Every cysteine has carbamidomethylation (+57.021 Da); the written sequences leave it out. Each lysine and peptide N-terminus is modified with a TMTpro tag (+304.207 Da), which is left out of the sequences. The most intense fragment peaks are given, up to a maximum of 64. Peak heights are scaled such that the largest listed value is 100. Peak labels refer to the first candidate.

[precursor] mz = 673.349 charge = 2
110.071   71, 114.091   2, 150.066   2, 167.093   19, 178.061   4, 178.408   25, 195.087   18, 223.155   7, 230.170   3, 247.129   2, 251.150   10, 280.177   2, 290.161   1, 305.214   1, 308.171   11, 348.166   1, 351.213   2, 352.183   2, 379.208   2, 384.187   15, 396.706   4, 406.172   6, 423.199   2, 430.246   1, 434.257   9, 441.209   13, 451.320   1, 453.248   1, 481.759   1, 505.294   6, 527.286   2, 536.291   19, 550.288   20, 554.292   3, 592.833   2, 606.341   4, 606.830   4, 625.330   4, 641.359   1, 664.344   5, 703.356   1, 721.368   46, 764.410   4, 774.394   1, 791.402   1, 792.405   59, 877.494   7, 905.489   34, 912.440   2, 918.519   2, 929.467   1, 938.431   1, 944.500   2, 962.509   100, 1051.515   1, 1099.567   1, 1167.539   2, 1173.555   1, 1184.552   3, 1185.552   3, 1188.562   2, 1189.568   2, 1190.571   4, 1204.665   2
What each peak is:
  110.071 imm(H)
  167.093 internal GH-CO
  195.087 internal GH
  223.155 internal HL-CO
  247.129 y2
  251.150 internal HL
  305.214 whole tag
  308.171 internal IGH
  379.208 internal AIGH
  384.187 y3
  423.199 y4-H2O
  434.257 b1
  441.209 y4
  505.294 b2
  550.288 b8^2
  554.292 y5
  606.341 b3
  606.830 b9^2
  625.330 y6
  664.344 precursor-H2O^2
  703.356 b4-H2O
  721.368 b4
  764.410 a5
  774.394 b5-H2O
  792.405 b5
  877.494 a6
  905.489 b6
  912.440 y9
  944.500 b7-H2O
  962.509 b7
  1099.567 b8
Assignment: EATDAIGHLD [very high]
Modifications: only the fixed ones
Chemical formula: C51[13C]7H93N13[15N]2O21
Theoretical neutral mass: 1344.6846 Da
Intensity explained: 82%
Bond coverage: 9 of 9
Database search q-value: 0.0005
Organism: Homo sapiens
Peptide ends: one end was not made by the enzyme
Residues the ladder does not order: none

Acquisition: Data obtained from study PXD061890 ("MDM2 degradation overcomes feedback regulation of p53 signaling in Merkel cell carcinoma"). The specimen is from Homo sapiens. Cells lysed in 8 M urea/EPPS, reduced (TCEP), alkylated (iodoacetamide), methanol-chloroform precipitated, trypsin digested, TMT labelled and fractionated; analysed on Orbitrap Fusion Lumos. Digested with trypsin. MS2 spectra: HCD, acquired on Orbitrap Fusion Lumos.